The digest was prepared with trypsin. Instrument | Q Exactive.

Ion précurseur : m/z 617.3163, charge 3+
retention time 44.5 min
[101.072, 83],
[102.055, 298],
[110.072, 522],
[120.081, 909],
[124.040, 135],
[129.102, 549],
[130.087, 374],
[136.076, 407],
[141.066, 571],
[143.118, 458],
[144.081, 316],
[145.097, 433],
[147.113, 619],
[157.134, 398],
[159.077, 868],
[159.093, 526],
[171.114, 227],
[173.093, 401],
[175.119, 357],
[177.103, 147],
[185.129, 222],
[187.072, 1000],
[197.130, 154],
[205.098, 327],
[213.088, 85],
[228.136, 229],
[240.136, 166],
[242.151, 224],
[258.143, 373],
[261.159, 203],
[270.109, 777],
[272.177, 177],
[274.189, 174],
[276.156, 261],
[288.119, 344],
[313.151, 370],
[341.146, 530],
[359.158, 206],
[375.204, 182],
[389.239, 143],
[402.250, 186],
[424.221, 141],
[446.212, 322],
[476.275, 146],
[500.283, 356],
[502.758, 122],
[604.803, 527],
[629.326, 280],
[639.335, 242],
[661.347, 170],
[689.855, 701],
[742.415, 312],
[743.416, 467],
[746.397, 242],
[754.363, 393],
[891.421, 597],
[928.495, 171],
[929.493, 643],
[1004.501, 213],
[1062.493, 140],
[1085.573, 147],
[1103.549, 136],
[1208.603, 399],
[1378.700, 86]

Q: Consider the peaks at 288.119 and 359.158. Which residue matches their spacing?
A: The gap equals 71.039 and corresponds to alanine (A), which has a residue mass of 71.037.

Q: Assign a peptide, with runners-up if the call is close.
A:
#1 GETAIGIGFLHDYSLEK 0.99

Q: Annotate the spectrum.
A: {"147.113": "y_1", "276.156": "y_2", "389.239": "y_3", "476.275": "y_4", "639.335": "y_5", "754.363": "y_6", "891.421": "y_7", "446.212": "y_7(2+)", "1004.501": "y_8", "502.758": "y_8(2+)", "1208.603": "y_10", "604.803": "y_10(2+)", "661.347": "y_11(2+)", "1378.700": "y_12", "689.855": "y_12(2+)", "746.397": "y_13(2+)", "187.072": "b_2", "288.119": "b_3", "359.158": "b_4", "129.102": "y_1-H2O", "130.087": "y_1-NH3", "258.143": "y_2-H2O", "270.109": "b_3-H2O", "341.146": "b_4-H2O", "159.077": "a_2", "143.118": "IG-CO internal", "145.097": "TA-CO internal", "157.134": "AI-CO internal", "171.114": "IG internal", "173.093": "TA internal", "185.129": "AI internal", "228.136": "GIG internal", "242.151": "AIG internal", "261.159": "FL internal", "375.204": "GIGF internal", "102.055": "imm. E", "110.072": "imm. H", "120.081": "imm. F", "136.076": "imm. Y"}
Another precursor seems to contribute: FGVWLEPEVR, 2+, precursor 616.33. Ions: y_1 175.119, b_2 205.098, y_2 274.189, y_4 500.283, y_5 629.326, y_6 742.415, y_7 928.495